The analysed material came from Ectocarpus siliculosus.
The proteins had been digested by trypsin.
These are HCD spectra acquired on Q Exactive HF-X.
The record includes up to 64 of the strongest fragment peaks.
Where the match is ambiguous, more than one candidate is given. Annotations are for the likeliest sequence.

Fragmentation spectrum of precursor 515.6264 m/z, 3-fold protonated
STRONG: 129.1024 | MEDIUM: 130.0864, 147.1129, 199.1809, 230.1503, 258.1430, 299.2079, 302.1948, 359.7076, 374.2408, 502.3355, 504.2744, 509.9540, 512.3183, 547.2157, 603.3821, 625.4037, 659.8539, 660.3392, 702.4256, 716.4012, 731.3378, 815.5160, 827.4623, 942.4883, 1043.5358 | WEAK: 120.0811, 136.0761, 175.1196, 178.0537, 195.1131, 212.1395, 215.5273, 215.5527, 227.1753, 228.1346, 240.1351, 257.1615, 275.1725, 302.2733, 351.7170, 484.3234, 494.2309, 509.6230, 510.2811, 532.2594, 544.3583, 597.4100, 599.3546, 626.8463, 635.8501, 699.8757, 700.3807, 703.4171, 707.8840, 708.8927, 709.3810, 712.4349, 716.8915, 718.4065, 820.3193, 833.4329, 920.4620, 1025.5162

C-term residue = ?
Lysine (K)

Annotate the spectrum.
129.1024 (y1-H2O), 130.0864 (y1-NH3), 147.1129 (y1), 199.1809 (a2), 212.1395 (internal TK-H2O), 227.1753 (b2), 228.1346 (internal VQ), 230.1503 (internal TK), 257.1615 (y2-H2O), 258.1430 (y2-NH3), 275.1725 (y2), 302.1948 (y5++), 359.7076 (y6++), 374.2408 (y3), 484.3234 (y4-H2O), 502.3355 (y4), 509.6230 (prec-H2O+++), 509.9540 (prec-NH3+++), 512.3183 (b4), 597.4100 (a5), 603.3821 (y5), 625.4037 (b5), 626.8463 (b11-H2O++), 635.8501 (b11++), 659.8539 (y11++), 699.8757 (b12++), 700.3807 (b12++ 13C), 707.8840 (y12-NH3++), 712.4349 (b6), 718.4065 (y6), 827.4623 (b7), 833.4329 (y7), 920.4620 (y8), 942.4883 (b8), 1025.5162 (b9-H2O), 1043.5358 (b9)

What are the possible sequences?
{"LLRELSDDTKVQK": 0.99}

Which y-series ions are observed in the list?
y1, y2, y3, y4, y5, y6, y7, y8 and y11.

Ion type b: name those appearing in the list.
b2, b4, b5, b6, b7, b8, b9, b11 and b12.

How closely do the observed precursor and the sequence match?
Theoretical m/z = 515.6263, thus error = +0.3 ppm.

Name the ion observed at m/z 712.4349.
Ion b6 is the peak at m/z 712.4349: the first 6 residues (LLRELS), charge 1+.